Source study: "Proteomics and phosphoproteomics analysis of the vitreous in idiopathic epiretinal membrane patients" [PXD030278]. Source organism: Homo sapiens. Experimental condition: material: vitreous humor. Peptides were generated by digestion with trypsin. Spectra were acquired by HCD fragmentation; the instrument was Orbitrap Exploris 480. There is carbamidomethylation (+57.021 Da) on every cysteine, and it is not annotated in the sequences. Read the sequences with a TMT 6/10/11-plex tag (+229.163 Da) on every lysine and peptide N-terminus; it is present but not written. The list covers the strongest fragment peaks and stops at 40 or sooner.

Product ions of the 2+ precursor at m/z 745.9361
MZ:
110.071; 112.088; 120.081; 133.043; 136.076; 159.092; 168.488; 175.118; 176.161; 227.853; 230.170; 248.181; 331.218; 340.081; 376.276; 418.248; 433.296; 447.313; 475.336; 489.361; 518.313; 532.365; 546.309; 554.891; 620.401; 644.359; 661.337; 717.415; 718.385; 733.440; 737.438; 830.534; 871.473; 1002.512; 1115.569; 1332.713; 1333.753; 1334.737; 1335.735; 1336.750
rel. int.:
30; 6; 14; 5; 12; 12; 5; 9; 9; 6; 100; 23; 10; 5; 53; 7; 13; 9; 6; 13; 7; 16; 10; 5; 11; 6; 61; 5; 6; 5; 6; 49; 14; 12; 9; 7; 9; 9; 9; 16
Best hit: TSQDPLMIK (confident, 99%)
Elemental formula: C60[13C]8H117N13[15N]2O19S; Theoretical neutral mass: 1489.8580 Da; Error: -0.2 ppm; Bond coverage: 7 of 8; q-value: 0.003; Source protein: Vitamin K-dependent protein Z (PROZ, P22891); Neutral mass: 1489.858 Da; Stretches of unproven order: P5-L6
Ion assignments: 230.170: cleaved tag, 661.337: b4, 376.276: y1, 830.534: y5, 871.473: b6, 489.361: y2, 1002.512: b7, 620.401: y3, 546.309: b3, 331.218: b1, 518.313: a3, 418.248: b2